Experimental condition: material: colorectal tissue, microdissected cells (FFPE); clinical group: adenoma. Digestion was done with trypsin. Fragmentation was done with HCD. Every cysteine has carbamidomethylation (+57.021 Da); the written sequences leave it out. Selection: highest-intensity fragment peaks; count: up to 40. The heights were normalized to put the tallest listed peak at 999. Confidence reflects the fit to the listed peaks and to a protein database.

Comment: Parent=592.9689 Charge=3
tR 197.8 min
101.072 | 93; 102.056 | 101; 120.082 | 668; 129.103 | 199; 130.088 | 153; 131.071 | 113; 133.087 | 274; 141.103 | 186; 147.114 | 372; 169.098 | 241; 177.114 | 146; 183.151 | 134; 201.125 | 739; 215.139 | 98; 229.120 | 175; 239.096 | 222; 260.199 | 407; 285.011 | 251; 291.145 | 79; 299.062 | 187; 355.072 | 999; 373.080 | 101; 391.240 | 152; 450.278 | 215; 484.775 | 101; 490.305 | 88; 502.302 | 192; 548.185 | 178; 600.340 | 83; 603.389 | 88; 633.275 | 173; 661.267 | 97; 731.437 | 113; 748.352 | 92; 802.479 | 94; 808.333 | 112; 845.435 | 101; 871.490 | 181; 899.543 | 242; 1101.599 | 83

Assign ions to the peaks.
147.114 y1, 260.199 y2, 391.240 y3, 490.305 y4, 603.389 y5, 731.437 y6, 802.479 y7, 899.543 y8, 450.278 y8²⁺, 1101.599 y10, 229.120 b2, 129.103 y1-H2O, 130.088 y1-NH3, 484.775 y9-H2O²⁺, 201.125 a2, 141.103 PA-CO internal, 169.098 PA internal, 101.072 Q immonium, 102.056 E immonium, 120.082 F immonium

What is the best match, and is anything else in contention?
DLGGGFEDSPAQLVMLK
Assignment confidence: secure
Not ruled out: nothing close

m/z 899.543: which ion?
That's y8 at m/z 899.543, in other words the last 8 residues (PAQLVMLK), charge 1+.

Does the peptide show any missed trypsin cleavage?
No, none.

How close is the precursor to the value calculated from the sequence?
Using the theoretical m/z of 592.9661, one obtains an error of +4.8 ppm.

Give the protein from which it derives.
Leucine-rich repeat-containing protein 31 (LRRC31, Q6UY01), residues 294 to 310.